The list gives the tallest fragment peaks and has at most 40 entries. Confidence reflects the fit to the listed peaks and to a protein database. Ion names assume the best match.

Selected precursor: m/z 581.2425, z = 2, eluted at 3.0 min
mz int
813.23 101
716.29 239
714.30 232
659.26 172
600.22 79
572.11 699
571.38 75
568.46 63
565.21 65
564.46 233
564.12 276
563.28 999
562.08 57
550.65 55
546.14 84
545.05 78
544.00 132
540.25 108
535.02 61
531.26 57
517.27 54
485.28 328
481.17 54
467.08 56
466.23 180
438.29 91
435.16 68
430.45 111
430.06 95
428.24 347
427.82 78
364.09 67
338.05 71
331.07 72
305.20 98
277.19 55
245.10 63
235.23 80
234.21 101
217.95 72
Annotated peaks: y(2) +SK at 234.21 | y(3) +P at 331.07 | y(4) +P at 428.24 | y(5) +G at 485.28 | y(6) +D at 600.22 | y(7) +N at 714.30 | b(6) at 562.08 | b(5)-H2O at 430.06 | b(7)-H2O at 659.26 | b(8)-H2O at 716.29 | b(9)-H2O at 813.23 | prec-H2O²⁺ at 572.11
Candidates, best first:
1. EGGGM[+15.9949]NDGPPSK (high, 99%)
Formula: C45H72N14O20S
Mass error: -5.5 ppm
Protein: pyridoxal 5'-phosphate synthase (glutamine hydrolyzing) (AB1Y20_006177, A0AB34J3T8)
Protein positions: 309-320

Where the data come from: The sample analysed here came from Prymnesium parvum. Sample conditions: strain: 12B1; material: lyophilized cell pellet; extract: tryptic peptides (urea/SDS lysate). Digestion protease: trypsin. Fragment spectra were generated by CID and measured on Orbitrap Fusion. Low-resolution MS/MS; allow 0.5 m/z on fragment masses.